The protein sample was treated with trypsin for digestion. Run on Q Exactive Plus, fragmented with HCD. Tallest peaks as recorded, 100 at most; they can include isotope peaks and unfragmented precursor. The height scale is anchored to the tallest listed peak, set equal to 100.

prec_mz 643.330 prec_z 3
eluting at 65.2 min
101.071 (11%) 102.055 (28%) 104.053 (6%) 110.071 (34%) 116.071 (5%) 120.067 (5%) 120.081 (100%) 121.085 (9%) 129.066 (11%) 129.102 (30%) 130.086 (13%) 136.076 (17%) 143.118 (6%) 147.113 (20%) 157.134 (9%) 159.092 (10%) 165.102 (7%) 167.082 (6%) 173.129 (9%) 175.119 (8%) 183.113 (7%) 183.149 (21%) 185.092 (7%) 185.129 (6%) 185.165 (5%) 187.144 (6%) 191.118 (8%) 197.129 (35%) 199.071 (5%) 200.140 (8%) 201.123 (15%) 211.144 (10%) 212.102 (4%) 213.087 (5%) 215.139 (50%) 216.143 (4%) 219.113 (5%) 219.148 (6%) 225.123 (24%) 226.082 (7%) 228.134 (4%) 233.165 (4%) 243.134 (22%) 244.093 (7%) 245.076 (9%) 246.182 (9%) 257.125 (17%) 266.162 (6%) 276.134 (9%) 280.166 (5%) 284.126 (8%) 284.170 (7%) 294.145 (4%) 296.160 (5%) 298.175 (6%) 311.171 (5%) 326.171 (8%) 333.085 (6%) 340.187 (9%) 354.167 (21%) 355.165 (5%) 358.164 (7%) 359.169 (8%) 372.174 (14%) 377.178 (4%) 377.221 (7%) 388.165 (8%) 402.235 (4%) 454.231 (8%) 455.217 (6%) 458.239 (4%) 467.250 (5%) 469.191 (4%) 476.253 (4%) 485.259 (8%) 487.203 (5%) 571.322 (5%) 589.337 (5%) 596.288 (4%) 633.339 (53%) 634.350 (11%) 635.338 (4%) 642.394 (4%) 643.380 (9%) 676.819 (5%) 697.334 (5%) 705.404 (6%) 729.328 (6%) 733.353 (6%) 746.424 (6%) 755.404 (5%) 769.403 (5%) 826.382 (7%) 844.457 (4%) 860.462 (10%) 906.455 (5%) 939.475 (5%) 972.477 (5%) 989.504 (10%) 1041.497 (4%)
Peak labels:
633.34 → y6
215.14 → a2
129.10 → y1-H2O
102.06 → a1
225.12 → b2-H2O
243.13 → b2
354.17 → b3-H2O
147.11 → y1
257.13 → internal GAQ
372.17 → b3
130.09 → y1-NH3
101.07 → imm. Q
989.50 → y9
860.46 → y8
246.18 → y2
340.19 → internal PIE
388.17 → internal GAQM
326.17 → internal DPI
454.23 → internal PIEN
485.26 → b4
377.22 → y3
826.38 → b7
746.42 → y7
104.05 → imm. M
729.33 → b6
972.48 → y9-NH3
939.48 → b8
487.20 → internal ELED
467.25 → b4-H2O
596.29 → b5-H2O
216.14 → a2 isotope
Top candidate: EIELEDPIENLGAQMVK (50%) / EIELEDPIENIGAQMVK (50%)
The sequence fits with Ile and with Leu.
Observed mass: 1926.968 Da